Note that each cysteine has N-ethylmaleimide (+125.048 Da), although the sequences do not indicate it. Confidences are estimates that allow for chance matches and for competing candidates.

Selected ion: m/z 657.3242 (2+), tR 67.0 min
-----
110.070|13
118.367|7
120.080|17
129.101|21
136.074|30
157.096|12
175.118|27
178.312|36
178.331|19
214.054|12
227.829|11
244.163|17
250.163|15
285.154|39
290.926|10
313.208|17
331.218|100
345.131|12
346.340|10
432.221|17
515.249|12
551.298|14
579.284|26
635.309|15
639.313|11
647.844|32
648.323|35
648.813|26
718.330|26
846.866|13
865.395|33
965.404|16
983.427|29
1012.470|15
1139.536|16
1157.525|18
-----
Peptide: GVQFFGMTDRR (confidence 0.99)
Mods: none
Theoretical neutral mass: 1312.6346 Da
Share of listed intensity explained: 64%
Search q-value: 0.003
Measured neutral mass: 1312.634 Da
Termini: one end was not made by the enzyme
Fragment ions: 120.080 Imm-F | 129.101 a2 | 157.096 b2 | 175.118 y1 | 285.154 b3 | 313.208 y2-H2O | 331.218 y2 | 432.221 b4 | 515.249 y8++ | 551.298 a5 | 579.284 b5 | 648.323 prec-H2O++ | 648.813 prec-NH3++ | 718.330 y6-NH3 | 865.395 y7-NH3 | 965.404 b9-H2O | 983.427 b9 | 1012.470 y8-NH3 | 1139.536 b10

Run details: Species in the dataset: Yarrowia lipolytica and Rhodotorula toruloides. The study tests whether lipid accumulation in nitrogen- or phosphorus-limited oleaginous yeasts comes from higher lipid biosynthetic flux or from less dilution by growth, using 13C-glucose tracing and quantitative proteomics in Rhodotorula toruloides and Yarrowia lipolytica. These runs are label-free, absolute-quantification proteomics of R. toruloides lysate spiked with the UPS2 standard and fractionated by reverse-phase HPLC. The sample: strain: IFO0880; material: cells; method: label-free data-dependent acquisition, Orbitrap Fusion Lumos. Digestion was done with trypsin. The method of fragmentation was HCD.